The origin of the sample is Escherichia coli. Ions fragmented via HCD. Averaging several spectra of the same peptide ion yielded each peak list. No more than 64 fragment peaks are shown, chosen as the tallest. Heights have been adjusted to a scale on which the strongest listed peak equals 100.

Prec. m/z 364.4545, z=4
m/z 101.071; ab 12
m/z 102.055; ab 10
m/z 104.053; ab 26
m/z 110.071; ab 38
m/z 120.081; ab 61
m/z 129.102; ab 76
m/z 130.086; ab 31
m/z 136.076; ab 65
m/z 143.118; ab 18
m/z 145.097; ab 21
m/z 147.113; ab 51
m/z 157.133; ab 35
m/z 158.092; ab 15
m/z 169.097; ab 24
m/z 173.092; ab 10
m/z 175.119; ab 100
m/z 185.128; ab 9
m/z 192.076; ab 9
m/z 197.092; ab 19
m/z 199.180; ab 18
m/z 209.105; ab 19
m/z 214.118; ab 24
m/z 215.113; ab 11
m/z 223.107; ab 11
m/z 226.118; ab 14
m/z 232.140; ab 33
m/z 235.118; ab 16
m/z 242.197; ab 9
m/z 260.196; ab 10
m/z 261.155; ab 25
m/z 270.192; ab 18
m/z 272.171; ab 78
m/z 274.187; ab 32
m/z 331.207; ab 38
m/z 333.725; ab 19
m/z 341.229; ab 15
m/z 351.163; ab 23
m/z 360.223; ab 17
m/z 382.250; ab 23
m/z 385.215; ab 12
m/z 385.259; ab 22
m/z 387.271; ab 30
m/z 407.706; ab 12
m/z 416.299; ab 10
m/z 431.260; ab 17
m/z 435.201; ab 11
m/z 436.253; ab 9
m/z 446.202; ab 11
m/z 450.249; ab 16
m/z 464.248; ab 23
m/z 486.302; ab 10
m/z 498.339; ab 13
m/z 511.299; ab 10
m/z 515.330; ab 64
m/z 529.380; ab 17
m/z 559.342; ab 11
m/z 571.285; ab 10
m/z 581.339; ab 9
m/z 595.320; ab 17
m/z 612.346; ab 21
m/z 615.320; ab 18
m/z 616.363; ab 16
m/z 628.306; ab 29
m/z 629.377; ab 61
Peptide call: KGDEDRILPAVNK (confidence 90%)
Mods: none
Chemical formula: C62H107N19O21
Matched intensity: 20%
Cleavages seen: 7 of 12
Taxon: Escherichia coli
Order taken from the database: K1-R6
Identified fragments: y1 +K (147.113), y2 +N (261.155), y3 +V (360.223), y4 +A (431.260), b6²⁺ (351.163), b7²⁺ +I (407.706), b8²⁺ +L (464.248), y1-H2O (129.102), y1-NH3 (130.086), b2-NH3 (169.097), imm. E (102.055)